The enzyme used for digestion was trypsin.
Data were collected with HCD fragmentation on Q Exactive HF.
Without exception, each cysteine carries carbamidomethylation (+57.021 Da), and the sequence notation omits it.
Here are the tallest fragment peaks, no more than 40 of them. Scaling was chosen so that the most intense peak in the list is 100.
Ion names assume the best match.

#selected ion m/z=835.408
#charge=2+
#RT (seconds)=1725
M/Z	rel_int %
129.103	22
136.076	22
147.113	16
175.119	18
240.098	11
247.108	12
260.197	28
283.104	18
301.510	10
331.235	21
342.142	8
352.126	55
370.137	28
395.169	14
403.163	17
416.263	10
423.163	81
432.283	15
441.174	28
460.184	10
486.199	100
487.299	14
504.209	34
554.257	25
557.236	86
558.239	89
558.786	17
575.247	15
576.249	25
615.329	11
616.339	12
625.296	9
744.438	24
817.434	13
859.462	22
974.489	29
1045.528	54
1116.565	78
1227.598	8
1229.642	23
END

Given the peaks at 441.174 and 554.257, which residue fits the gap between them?
The gap is 113.083, which matches leucine or isoleucine (L/I), residue mass 113.084.

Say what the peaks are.
175.119: y(1)+
416.263: y(4)+
487.299: y(5)+
616.339: y(6)+
744.438: y(7)+
859.462: y(8)+
974.489: y(9)+
1045.528: y(10)+
1116.565: y(11)+
558.786: y(11)++
1229.642: y(12)+
615.329: y(12)++
283.104: b(3)+
370.137: b(4)+
441.174: b(5)+
554.257: b(6)+
625.296: b(7)+
352.126: b(4)-H2O+
423.163: b(5)-H2O+
342.142: a(4)+

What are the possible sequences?
[Gln->pyro-Glu]-QGNSALAADDKEAAVAR (90%)

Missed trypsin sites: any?
Total missed: 1 (after K11).

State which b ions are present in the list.
b3, b4, b5, b6 and b7.